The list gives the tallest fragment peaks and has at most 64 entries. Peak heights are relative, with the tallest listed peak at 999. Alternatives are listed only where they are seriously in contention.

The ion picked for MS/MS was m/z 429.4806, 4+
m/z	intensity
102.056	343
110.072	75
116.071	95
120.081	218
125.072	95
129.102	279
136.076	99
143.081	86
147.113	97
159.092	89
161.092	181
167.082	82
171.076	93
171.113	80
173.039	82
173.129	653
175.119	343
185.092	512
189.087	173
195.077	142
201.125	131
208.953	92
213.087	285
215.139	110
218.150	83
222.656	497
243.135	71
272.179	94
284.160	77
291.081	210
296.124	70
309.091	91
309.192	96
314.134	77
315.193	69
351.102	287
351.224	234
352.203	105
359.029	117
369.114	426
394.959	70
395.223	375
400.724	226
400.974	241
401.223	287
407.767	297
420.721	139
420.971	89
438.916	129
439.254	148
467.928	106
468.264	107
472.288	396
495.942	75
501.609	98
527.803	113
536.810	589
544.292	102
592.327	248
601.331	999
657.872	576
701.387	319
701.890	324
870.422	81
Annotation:
601.331: y9^2+
173.129: internal-SL-28
536.810: y8^2+
657.872: y10^2+
185.092: a2
222.656: y3^2+
472.288: y7^2+
175.119: y1
102.056: E immonium
701.890: y11^2+ isotope
701.387: y11^2+
407.767: y6^2+
401.223: y9^3+
213.087: b2
592.327: y9-18^2+
400.974: y13^4+ isotope
351.224: y5^2+
400.724: y13^4+
161.092: internal-TS-28
189.087: internal-TS
439.254: y10^3+ isotope
195.077: b2-18
201.125: internal-SL
438.916: y10^3+
527.803: y8-18^2+
215.139: internal-LE-28
468.264: y11^3+ isotope
467.928: y11^3+
501.609: y12^3+
272.179: y6^3+
171.076: internal-TS-18
314.134: b3
243.135: internal-LE
296.124: b3-18
315.193: y7^3+
ID: DPTSLEEEIKEIRR
Confidence in the match: almost certain, 99%
PTMs: none
Elemental formula: C72H123N21O27
Calculated mass: 1713.8897 Da
Explained intensity: 70%
Backbone bonds with an ion: 11 of 13
Species: Homo sapiens
Neutral mass: 1713.893 Da
Residues whose order the peaks leave open: K10-E11, I12-R13

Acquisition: Material from Homo sapiens was analysed. The sample: strain: HEK293T; medium: DMEM with 10% fetal calf serum and 2 mM glutamine; method: Q Exactive, HCD, label-free. Proteolysis: trypsin. The fragments were produced by HCD.